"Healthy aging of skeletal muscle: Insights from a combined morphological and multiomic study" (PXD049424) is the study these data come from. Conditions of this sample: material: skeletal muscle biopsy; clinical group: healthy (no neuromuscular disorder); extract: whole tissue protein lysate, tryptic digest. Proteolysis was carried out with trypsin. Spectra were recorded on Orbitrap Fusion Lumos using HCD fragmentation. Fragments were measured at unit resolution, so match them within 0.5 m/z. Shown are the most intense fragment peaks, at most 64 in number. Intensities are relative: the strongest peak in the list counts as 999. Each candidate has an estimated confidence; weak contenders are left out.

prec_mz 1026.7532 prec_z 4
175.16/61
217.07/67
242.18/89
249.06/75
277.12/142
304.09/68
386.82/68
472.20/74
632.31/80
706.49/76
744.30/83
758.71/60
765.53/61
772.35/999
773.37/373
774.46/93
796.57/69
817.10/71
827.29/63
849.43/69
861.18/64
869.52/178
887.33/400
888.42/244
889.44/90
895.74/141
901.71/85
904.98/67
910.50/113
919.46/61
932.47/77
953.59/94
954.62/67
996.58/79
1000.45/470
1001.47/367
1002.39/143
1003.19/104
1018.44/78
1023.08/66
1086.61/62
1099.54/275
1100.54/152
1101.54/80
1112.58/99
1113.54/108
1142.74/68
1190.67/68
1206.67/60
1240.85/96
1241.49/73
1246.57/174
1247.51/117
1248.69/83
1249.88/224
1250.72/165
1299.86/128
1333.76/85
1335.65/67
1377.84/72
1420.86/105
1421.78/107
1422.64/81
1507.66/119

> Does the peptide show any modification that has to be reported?
No.

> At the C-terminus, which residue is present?
R (arginine).

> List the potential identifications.
LYLKNPDKEDLGTYSVSVSDTDGVSSSFVLDPEELER
Match probability: 99%
Close rivals: nothing close

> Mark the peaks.
175.16 is y1, 249.06 is a2, 277.12 is b2, 304.09 is y2, 386.82 is y6^2, 632.31 is b5, 744.30 is b13^2, 772.35 is y6, 773.37 is y6 iso1, 827.29 is b7-17, 869.52 is b15^2, 887.33 is y7, 888.42 is y7 iso1, 895.74 is b25^3, 953.59 is b27^3 or b17-18^2, 1000.45 is y8, 1001.47 is y8 iso1, 1099.54 is y9, 1100.54 is y9 iso1, 1113.54 is b20^2, 1246.57 is y10, 1247.51 is y10 iso1, 1249.88 is b23^2, 1333.76 is y11 or b25-18^2, 1420.86 is b27-18^2, 1507.66 is y13

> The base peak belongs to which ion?
At m/z 772.35: y6, corresponding to the last 6 residues (PEELER), charge 1+.

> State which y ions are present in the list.
y1, y2, y6, y7, y8, y9, y10 and y13.

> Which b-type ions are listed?
b2, b5, b13, b15, b20, b23 and b25.

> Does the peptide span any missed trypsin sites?
The missed-cleavage count is 2, with no cut after K4 and K8.